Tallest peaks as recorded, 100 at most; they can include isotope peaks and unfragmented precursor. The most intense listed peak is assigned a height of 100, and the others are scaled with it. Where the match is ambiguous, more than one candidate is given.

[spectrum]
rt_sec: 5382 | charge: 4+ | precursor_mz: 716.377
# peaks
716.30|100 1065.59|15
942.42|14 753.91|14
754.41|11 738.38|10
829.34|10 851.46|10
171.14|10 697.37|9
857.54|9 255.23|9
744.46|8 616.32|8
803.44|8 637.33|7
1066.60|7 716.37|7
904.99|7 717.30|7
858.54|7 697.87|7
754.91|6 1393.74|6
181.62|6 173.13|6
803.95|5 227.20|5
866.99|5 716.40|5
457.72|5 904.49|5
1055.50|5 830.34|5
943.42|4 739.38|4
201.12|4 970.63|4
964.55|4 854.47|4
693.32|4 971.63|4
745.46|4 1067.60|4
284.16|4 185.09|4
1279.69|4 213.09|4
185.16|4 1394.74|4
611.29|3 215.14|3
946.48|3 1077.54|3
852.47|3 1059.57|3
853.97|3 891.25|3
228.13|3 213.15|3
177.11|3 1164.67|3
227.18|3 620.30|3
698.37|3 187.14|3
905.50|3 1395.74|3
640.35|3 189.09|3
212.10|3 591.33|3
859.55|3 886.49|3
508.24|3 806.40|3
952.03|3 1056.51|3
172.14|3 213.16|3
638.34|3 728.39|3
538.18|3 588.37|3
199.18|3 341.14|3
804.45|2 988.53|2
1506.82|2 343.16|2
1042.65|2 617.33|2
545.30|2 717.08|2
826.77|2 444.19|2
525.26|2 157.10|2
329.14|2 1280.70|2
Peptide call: DSM[+15.9949]TSKYLLTTVINDVTLLTGKMSSK
ID confidence: high, 99%
Modifications: oxidation on M3
Elemental formula: C123H212N30O43S2
Theoretical neutral mass: 2861.4766 Da
Cleavages seen: 15 of 25
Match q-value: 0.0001
Order not fixed by the main ion series: D1-S5, K6-Y7, G21-K26
Annotated peaks: internal-NDV 329.14 | internal-IND 343.16 | b5 538.18 | y6 637.33 | y6 M+1 638.34 | y12++ 640.35 | y13++ 697.37 | y13++ M+1 697.87 | y13++ M+2 698.37 | p++++ 716.37 | y7 738.38 | y7 M+1 739.38 | y14++ 753.91 | y14++ M+1 754.41 | y14++ M+2 754.91 | y15++ 803.44 | y15++ M+1 803.95 | y15++ M+2 804.45 | b7 829.34 | b7 M+1 830.34 | y8 851.46 | y8 M+1 852.47 | y16++ 853.97 | y16++ M+1 854.47 | y17++ 904.49 | y17++ M+1 904.99 | y17++ M+2 905.50 | b8 942.42 | b8 M+1 943.42 | y18-H2O++ 952.03 | y9 964.55 | b9 1055.50 | b9 M+1 1056.51 | y10 1065.59 | y10 M+1 1066.60 | y10 M+2 1067.60 | y11 1164.67 | y12 1279.69 | y12 M+1 1280.70 | y13 1393.74 | y13 M+1 1394.74 | y13 M+2 1395.74 | y14 1506.82

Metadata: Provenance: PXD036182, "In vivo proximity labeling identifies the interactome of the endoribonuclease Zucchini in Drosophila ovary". The sample is from Drosophila melanogaster. Ovaries lysed in SDS, acetone precipitated, urea denatured, reduced, alkylated, trypsin digested; biotinylated peptides enriched on streptavidin beads and eluted with acetonitrile/TFA; label-free LC-MS/MS on Orbitrap Eclipse. Conditions of this sample: material: ovary; genotype: transgenic Zucchini-TurboID; treatment: bait: Zucchini-TurboID; extract: streptavidin-enriched biotinylated peptides. Proteolytic enzyme: trypsin. MS/MS on Orbitrap Eclipse, fragmentation by HCD.